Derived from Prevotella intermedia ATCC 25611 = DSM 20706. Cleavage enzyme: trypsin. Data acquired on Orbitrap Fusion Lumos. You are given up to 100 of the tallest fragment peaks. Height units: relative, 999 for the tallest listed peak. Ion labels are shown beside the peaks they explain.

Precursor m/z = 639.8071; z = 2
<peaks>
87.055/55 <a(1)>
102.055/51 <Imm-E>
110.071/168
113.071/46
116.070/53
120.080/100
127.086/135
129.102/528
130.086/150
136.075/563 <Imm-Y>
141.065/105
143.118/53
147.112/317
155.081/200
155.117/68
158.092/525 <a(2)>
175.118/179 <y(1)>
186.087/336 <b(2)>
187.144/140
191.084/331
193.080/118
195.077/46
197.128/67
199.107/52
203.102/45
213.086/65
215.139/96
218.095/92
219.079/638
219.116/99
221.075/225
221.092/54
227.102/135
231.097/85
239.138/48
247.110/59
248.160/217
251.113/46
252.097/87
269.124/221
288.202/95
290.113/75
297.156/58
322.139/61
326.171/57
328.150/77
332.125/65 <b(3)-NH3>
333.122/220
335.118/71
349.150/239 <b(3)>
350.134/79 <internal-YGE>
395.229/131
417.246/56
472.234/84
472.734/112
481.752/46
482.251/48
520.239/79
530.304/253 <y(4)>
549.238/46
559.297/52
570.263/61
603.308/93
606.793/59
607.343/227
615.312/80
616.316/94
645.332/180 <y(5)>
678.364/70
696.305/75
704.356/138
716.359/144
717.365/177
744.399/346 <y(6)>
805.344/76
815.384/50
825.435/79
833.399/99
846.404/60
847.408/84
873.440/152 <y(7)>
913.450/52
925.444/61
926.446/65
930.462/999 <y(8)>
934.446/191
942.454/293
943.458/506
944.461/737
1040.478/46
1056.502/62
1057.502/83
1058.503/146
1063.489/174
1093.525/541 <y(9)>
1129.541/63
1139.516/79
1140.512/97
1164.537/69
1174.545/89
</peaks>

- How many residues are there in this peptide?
  11 residues in total.

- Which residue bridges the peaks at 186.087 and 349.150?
  It works out to 163.063, which fits tyrosine (Y) (residue mass 163.063).

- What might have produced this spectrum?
  - NAYGEVDNLQR, 99%
Probable co-eluting peptide: LTETETADELR, 2+, precursor 639.31. Ions: b(2) 215.139, y(2) 288.202, y(3) 417.246, y(5) 603.308, y(6) 704.356, y(7) 833.399, y(8) 934.446, y(9) 1063.489, y(10) 1164.537